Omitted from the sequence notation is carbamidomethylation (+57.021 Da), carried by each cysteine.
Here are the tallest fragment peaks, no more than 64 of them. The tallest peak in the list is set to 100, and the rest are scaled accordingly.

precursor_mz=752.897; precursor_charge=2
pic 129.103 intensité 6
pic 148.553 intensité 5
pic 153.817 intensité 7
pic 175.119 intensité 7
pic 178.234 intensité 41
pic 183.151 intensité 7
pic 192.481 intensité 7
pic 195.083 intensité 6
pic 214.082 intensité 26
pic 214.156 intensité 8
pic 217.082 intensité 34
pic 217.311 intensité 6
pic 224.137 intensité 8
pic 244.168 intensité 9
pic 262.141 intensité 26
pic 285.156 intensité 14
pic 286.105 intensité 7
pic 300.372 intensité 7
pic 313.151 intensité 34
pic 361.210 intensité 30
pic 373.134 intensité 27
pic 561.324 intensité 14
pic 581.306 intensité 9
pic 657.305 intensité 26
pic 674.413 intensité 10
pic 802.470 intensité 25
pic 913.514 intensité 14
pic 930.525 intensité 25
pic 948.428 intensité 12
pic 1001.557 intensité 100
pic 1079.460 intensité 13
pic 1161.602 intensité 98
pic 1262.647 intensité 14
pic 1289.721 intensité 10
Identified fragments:
262.141,y2 +DK
361.210,y3 +V
561.324,y5 +TV
674.413,y6 +L
802.470,y7 +Q
930.525,y8 +Q
1001.557,y9 +A
217.082,b2 +TD
129.103,y1-H2O
913.514,y8-NH3
286.105,b3-H2O
373.134,b4-H2O
Putative peptide: TDSSLAQQLTVVDK
Estimated probability: 99%
Modified residues: none
Elemental formula: C63H109N17O25
Calculated monoisotopic mass: 1503.7781 Da
Intensity explained: 46%
Species: Trichoplusia ni
Precursor neutral mass: 1503.779 Da

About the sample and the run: Organisms in this study: Spodoptera frugiperda and Trichoplusia ni. Conditions of this sample: strain: High Five; material: cells; extract: tryptic peptides, high pH reversed-phase prefractionated; method: MaxQuant Andromeda peak list, HCD FTMS. Cleaved with trypsin. Charge deconvolution was applied to those fragments whose charge was readable.